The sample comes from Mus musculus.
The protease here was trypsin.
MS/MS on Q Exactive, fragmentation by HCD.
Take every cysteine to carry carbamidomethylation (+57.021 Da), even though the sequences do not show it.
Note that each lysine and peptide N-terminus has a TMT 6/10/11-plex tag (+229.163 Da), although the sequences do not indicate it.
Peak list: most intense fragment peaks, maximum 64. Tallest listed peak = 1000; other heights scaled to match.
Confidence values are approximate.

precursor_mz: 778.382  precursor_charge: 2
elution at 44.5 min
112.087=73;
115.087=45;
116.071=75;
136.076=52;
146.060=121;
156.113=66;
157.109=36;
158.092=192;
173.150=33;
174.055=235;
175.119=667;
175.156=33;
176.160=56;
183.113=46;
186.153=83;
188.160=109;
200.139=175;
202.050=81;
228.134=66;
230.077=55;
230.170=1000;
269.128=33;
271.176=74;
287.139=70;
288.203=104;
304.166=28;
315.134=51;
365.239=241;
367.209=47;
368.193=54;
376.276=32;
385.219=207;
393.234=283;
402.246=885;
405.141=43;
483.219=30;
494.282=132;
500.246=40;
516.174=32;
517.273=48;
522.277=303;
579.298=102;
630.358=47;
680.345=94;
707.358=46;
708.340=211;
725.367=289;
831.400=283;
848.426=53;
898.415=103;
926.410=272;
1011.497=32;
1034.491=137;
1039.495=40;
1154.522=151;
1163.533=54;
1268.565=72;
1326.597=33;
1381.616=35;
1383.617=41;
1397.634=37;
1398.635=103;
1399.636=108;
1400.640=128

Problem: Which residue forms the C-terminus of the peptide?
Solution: It is arginine (R).

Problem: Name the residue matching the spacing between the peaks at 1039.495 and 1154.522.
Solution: That is a gap of 115.027, so it matches aspartate (D) (residue mass 115.027).

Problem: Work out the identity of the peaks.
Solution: 230.170 = whole tag, 402.246 = y3, 175.119 = y1, 522.277 = b2, 393.234 = b1, 831.400 = y6-NH3, 926.410 = b5, 365.239 = a1, 708.340 = b4, 385.219 = y3-NH3, 158.092 = y1-NH3, 200.139 = int NL-CO, 1154.522 = b7, 1034.491 = y8, 494.282 = a2, 288.203 = y2, 898.415 = a5, 579.298 = b3, 680.345 = a4, 271.176 = y2-NH3, 112.087 = imm. R-NH3, 1268.565 = b8, 228.134 = int NL, 230.077 = int DN, 1163.533 = y9, 848.426 = y6, 136.076 = imm. Y, 517.273 = y4, 630.358 = y5, 405.141 = int GEW[+31.9898], 500.246 = y4-NH3, 1039.495 = b6, 157.109 = y1-H2O, 1011.497 = a6

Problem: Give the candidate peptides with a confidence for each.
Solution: YEGEW[+31.9898]LDNLR [90%]

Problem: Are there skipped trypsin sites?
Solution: None were missed.